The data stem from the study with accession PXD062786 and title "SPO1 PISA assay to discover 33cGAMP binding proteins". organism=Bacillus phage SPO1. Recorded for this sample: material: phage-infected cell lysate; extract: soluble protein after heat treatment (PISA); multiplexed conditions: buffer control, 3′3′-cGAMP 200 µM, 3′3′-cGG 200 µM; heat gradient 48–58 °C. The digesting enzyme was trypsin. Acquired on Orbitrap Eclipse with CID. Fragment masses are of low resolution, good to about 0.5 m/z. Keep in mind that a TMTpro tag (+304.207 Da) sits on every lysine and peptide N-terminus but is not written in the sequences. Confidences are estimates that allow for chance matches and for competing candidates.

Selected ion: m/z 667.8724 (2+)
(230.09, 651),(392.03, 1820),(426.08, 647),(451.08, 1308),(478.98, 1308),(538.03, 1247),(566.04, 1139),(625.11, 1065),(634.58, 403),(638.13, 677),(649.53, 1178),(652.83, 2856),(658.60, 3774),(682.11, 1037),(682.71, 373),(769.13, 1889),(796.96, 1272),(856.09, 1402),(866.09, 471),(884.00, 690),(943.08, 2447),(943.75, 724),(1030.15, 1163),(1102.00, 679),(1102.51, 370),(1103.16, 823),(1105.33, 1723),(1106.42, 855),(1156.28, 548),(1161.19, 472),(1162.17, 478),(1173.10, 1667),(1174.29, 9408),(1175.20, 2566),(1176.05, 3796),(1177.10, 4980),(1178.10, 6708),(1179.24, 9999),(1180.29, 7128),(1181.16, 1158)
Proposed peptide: SSSSGSSK, 99%
PTMs: only the fixed ones
Elemental formula: C42[13C]14H97N11[15N]4O21
Species: Bacillus phage
Cleavage: one end was not made by the enzyme
Residues whose order the peaks leave open: none
Peaks accounted for: 392.03 = b1, 451.08 = y1, 478.98 = b2, 538.03 = y2 or a3, 566.04 = b3, 625.11 = y3, 658.60 = prec-H2O^2, 682.11 = y4, 769.13 = y5, 856.09 = y6 or a7, 866.09 = b7-H2O, 943.08 = y7